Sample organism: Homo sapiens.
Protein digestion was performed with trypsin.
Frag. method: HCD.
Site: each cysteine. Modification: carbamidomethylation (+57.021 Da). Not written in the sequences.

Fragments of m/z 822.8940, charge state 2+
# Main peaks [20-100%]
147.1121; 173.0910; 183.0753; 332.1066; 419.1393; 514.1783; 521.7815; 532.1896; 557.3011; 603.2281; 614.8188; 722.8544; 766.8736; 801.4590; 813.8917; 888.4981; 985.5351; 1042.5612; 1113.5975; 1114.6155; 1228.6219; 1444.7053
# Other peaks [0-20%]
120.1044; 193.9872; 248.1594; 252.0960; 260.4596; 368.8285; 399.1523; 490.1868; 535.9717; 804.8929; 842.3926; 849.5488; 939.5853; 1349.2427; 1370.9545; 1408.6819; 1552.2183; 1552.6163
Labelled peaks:
y1 +K	147.1121
y2 +T	248.1594
y7	801.4590
y8 +S	888.4981
y9 +P	985.5351
y10 +G	1042.5612
y10++	521.7815
y11 +A	1113.5975
y11++	557.3011
y12 +D	1228.6219
y12++	614.8188
y14 +SE	1444.7053
y14++	722.8544
b5	532.1896
b6 +A	603.2281
b2-H2O	183.0753
b4-H2O	399.1523
b5-H2O	514.1783
a2	173.0910
p-H2O++	813.8917
internal-SED	332.1066
internal-SSED	419.1393
Best hit: (ac)-ASSEDAGPSPQTRATK - high
Formula: C66H109N21O28
Intensity explained: 77%
Backbone bonds with an ion: 9 of 15
Protein: Sickle tail protein homolog (KIAA1217, Q5T5P2)
Organism: Homo sapiens
Order taken from the database: A1-S2, S3-E4, P10-A14